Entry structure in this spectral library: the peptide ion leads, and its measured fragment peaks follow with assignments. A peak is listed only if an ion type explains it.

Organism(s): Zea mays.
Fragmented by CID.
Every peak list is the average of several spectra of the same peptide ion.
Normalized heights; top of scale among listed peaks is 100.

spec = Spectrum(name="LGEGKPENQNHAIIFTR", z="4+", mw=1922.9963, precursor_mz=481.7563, mz=np.array([406.204, 423.228, 536.310, 598.799, 607.316, 649.394, 663.325, 671.838, 711.851, 720.300, 720.364, 720.437, 857.485, 971.528, 1099.575]), intensity=np.array([13.2, 32.6, 63.6, 17.7, 21.9, 100.0, 10.2, 20.5, 26.3, 23.9, 85.2, 87.4, 46.2, 24.8, 9.7]), ion=["y3-NH3", "y3", "y4", "y10-NH3 2+", "y10 2+", "y5", "y11-NH3 2+", "y11 2+", "y12-NH3 2+", "int PENQNH", "y12 2+", "y6", "y7", "y8", "y9"])
ID confidence: 99%

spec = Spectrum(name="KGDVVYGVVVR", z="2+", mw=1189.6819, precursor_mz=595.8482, mz=np.array([372.219, 400.213, 471.286, 499.279, 529.337, 586.833, 587.328, 662.343, 692.398, 719.363, 791.467, 800.429, 818.430, 890.536, 917.494, 1005.561, 1062.583]), intensity=np.array([20.7, 22.2, 14.7, 24.0, 38.9, 12.7, 19.0, 16.4, 100.0, 9.4, 84.6, 20.7, 12.5, 33.1, 10.6, 20.0, 71.4]), ion=["a4", "b4", "a5", "b5", "y5", "precursor-H2O 2+", "precursor-NH3 2+", "b6", "y6", "b7", "y7", "b8-H2O", "b8", "y8", "b9", "y9", "y10"])
ID confidence: 99%

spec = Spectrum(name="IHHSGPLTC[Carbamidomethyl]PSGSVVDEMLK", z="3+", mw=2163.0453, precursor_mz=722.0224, mz=np.array([413.210, 493.233, 502.234, 572.272, 581.285, 594.284, 594.780, 635.303, 661.306, 661.797, 716.013, 716.343, 717.337, 734.364, 742.388, 822.871, 825.426, 833.440, 843.434, 845.435, 887.406, 920.473, 977.483, 1003.456, 1064.527, 1161.572, 1162.567]), intensity=np.array([20.0, 45.5, 73.2, 19.2, 100.0, 10.1, 14.1, 9.5, 31.0, 48.9, 22.4, 41.1, 23.4, 19.8, 17.9, 9.8, 28.9, 18.6, 53.0, 12.0, 9.5, 15.4, 37.4, 37.9, 22.7, 40.4, 42.4]), ion=["b8-H2O 2+", "b9-H2O 2+", "b9 2+", "y11-H2O 2+", "y11 2+", "b11 2+", "b11 2+ M+1", "y5", "y12 2+", "y12 2+ M+1", "precursor-H2O 3+", "precursor-NH3 3+", "y6-NH3", "y6", "b7", "b16 2+", "b8-H2O", "y7", "b8", "y16 2+", "b17 2+", "y8", "y9", "b9", "y10", "y11", "y11 M+1"])
ID confidence: 99%

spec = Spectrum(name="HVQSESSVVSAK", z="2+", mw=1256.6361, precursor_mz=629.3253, mz=np.array([209.135, 237.130, 305.175, 347.177, 365.187, 404.243, 418.691, 520.747, 581.258, 582.251, 590.339, 620.312, 620.808, 668.286, 677.371, 737.311, 755.322, 806.413, 826.391, 836.377, 854.389, 893.444, 925.469, 953.455, 1003.491, 1004.483, 1021.501, 1040.486, 1093.511, 1111.523, 1120.571]), intensity=np.array([11.6, 17.4, 22.7, 16.8, 11.1, 21.0, 14.5, 10.0, 11.5, 5.9, 6.6, 15.5, 15.9, 8.2, 12.8, 20.9, 26.4, 10.0, 5.3, 22.8, 41.5, 41.4, 4.0, 29.6, 10.7, 21.3, 100.0, 9.9, 8.7, 5.9, 24.2]), ion=["a2", "b2", "y3", "b3-H2O", "b3", "y4", "b8-H2O 2+", "b10 2+", "b5", "b5 M+1", "y6", "precursor-H2O 2+", "precursor-NH3 2+", "b6", "y7", "b7-H2O", "b7", "y8", "a8", "b8-H2O", "b8", "y9", "a9", "b9", "y10-H2O", "y10-NH3", "y10", "b10", "b11-H2O", "b11", "y11"])
ID confidence: 99%

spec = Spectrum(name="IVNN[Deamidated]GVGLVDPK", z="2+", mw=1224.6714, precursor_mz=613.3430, mz=np.array([244.160, 359.188, 442.217, 458.251, 499.251, 507.261, 628.358, 638.303, 727.422, 740.415, 768.414, 784.445, 899.471, 996.489, 1013.512, 1112.585]), intensity=np.array([17.7, 16.1, 5.8, 16.2, 8.2, 8.9, 46.4, 5.6, 15.2, 9.8, 9.7, 31.2, 48.3, 16.5, 100.0, 20.4]), ion=["y2", "y3", "b4", "y4", "b5", "y10 2+", "y6", "b7-NH3", "y7", "a8", "b8", "y8", "y9", "y10-NH3", "y10", "y11"])
ID confidence: 98%

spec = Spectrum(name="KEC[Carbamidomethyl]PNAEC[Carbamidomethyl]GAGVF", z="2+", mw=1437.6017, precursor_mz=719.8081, mz=np.array([346.113, 418.168, 514.689, 515.178, 523.695, 559.216, 559.717, 560.209, 578.720, 587.724, 628.258, 637.258, 700.295, 710.797, 711.289, 711.789, 739.299, 829.337, 989.362, 1021.425, 1022.415, 1028.374, 1046.385, 1089.427, 1117.430, 1174.444, 1273.525]), intensity=np.array([6.1, 18.5, 5.0, 8.7, 10.9, 12.8, 12.9, 6.7, 4.6, 60.3, 10.9, 17.0, 32.7, 13.2, 5.1, 5.7, 9.5, 49.0, 16.1, 16.9, 9.8, 4.9, 25.4, 4.7, 36.2, 100.0, 20.6]), ion=["int C[Carbamidomethyl]GAG", "b3", "b9-H2O 2+", "b9-NH3 2+", "b9 2+", "b10 2+", "b10 2+ M+1", "b10 2+ M+2", "b11-H2O 2+", "b11 2+", "b12-H2O 2+", "b12 2+", "b6", "precursor-H2O 2+", "precursor-NH3 2+", "precursor-NH3 2+ M+1", "y7", "b7", "b8", "y10", "y10 M+1", "b9-H2O", "b9", "a10", "b10", "b11", "b12"])
ID confidence: 99%